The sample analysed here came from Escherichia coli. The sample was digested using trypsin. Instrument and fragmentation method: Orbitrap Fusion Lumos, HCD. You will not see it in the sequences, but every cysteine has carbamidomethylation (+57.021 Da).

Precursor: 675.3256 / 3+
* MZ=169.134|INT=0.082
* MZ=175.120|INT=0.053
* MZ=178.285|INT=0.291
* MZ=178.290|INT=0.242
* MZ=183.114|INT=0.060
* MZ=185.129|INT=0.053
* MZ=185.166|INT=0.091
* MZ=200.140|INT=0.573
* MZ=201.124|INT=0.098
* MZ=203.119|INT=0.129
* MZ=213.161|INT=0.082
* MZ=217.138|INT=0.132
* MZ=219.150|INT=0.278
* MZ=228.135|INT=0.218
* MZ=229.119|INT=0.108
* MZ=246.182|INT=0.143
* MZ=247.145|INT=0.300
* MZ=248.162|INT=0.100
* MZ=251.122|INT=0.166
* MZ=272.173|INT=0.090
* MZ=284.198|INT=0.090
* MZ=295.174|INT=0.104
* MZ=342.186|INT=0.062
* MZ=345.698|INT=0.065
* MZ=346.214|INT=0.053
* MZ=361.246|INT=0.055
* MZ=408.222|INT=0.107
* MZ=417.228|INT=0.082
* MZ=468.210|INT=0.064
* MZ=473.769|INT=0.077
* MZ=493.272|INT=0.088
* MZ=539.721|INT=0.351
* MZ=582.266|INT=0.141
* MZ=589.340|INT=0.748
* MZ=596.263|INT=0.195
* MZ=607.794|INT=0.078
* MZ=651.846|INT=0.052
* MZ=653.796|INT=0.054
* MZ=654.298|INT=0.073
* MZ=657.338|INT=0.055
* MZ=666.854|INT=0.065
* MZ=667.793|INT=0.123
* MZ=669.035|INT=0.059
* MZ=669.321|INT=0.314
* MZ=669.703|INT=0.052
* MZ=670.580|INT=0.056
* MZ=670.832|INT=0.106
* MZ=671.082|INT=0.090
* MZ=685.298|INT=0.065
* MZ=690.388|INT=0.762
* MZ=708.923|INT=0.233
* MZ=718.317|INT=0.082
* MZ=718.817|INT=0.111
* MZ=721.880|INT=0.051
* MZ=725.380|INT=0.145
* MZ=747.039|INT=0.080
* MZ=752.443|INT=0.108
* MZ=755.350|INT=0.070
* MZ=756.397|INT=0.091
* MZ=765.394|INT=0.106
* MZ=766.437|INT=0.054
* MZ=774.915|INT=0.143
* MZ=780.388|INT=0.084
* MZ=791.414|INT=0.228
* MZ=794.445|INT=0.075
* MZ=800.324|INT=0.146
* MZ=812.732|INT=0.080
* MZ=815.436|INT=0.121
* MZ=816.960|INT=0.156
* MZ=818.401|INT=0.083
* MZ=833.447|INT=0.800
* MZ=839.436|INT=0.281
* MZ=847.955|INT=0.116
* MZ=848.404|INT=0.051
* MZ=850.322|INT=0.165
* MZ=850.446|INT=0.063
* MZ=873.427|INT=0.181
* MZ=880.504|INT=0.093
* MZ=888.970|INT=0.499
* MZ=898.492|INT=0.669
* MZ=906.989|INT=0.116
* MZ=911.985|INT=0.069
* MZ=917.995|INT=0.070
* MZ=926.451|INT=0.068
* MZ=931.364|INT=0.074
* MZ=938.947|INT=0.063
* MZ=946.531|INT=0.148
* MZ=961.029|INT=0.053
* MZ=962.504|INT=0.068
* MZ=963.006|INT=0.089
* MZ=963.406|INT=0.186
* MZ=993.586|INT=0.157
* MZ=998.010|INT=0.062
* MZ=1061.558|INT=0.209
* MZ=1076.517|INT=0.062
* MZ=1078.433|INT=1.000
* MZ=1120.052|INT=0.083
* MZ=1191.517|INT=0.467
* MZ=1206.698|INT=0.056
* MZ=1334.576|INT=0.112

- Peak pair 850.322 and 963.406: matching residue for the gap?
  The separation is 113.084, consistent with leucine or isoleucine (L/I) at residue mass 113.084.

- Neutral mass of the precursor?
  The neutral mass is 2022.955 Da, from (m/z − 1.00728) × 3.

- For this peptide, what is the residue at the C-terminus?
  The residue is lysine (K).

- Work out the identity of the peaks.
  201.124 = int(LD-CO) | 229.119 = int(LD) | 248.162 = y2 | 251.122 = a2 | 295.174 = y5 2+ | 342.186 = int(PML) | 345.698 = y6 2+ | 361.246 = y3 | 408.222 = y7-H2O 2+ | 417.228 = y7 2+ | 473.769 = y8 2+ | 539.721 = b9 2+ | 589.340 = y5 | 596.263 = b10 2+ | 667.793 = b11 2+ | 669.321 = p-H2O 3+ | 690.388 = y6 | 718.317 = b12 2+ | 718.817 = b12 2+ 13C | 815.436 = y7-H2O | 833.447 = y7 | 850.322 = b7 | 873.427 = y15 2+ | 938.947 = y16 2+ | 946.531 = y8 | 963.406 = b8 | 1061.558 = y9 | 1078.433 = b9 | 1191.517 = b10 | 1334.576 = b11

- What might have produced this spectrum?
  FMDDHGFLDIE[+14.0157]TPMLTK 90%

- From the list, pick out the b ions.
  b7, b8, b9, b10, b11 and b12.

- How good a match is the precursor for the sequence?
  Theory gives m/z 675.3216; the error is then +5.9 ppm.

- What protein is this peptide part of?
  Aspartate--tRNA ligase (aspS, Q8XCI7), residues 151 to 167.

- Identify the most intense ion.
  m/z 1078.433 is b9: the first 9 residues (FMDDHGFLD), charge 1+.